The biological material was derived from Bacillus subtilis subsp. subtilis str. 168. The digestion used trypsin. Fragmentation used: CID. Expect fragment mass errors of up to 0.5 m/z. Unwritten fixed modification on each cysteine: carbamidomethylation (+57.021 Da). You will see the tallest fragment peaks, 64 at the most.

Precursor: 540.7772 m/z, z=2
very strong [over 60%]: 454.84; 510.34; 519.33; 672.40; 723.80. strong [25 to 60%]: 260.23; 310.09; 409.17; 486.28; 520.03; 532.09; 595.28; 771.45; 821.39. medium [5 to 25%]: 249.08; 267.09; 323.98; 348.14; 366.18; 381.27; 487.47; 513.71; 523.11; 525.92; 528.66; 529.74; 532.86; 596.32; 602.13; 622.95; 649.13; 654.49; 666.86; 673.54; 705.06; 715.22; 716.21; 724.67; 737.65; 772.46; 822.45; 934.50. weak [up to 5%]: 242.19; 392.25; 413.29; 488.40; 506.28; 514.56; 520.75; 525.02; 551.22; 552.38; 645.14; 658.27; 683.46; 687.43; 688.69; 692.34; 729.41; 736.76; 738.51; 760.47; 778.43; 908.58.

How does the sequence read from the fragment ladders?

For precursor m/z 540.7772 and charge 2+: neutral mass 1079.540 Da.

Series: y; read from: C-terminus; start: water plus a proton (19.018):
y2 260.23: +241.21 = tentatively K/Q + L/I, order unknown
y4 486.28: +226.05 = tentatively E + P, or L/I + L/I, order unknown
y5 672.40: +186.12 = W
y6 771.45: +99.05 = V
y7 908.58: +137.13 = H
Taking the last y ion from MH+ leaves 171.97 = tentatively A + T, or D + G, order unknown

In the b series, reading runs from the N-terminus and begins at a proton (1.007):
b? 310.09: +309.08 = an unresolved gap
b? 409.17: +99.08 = V
b? 595.28: +186.11 = W
b? 692.34: +97.06 = P
b? 821.39: +129.05 = E
b? 934.50: +113.11 = L/I
Beyond the last b ion, up to the whole peptide (MH+, less water): 128.04 = K/Q

Together the steps give <171.97>HVWPEL(K/Q), with each open stretch written as its mass. Mass does not tell L from I, so L stands for either.

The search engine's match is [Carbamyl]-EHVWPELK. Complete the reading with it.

The gap of 171.97 is [Carbamyl]-E, calculated 172.048.
Total: 1079.540 Da calculated, 1079.540 Da from the precursor.

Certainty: probable, 90%
Peak identities: 242.19 -> y2-H2O, 260.23 -> y2, 310.09 -> b2, 381.27 -> a3, 409.17 -> b3, 454.84 -> y7^2, 486.28 -> y4, 487.47 -> y4 13C, 532.09 -> parent-H2O^2, 595.28 -> b4, 596.32 -> b4 13C, 672.40 -> y5, 673.54 -> y5 13C, 692.34 -> b5, 771.45 -> y6, 772.46 -> y6 13C, 821.39 -> b6, 822.45 -> b6 13C, 908.58 -> y7, 934.50 -> b7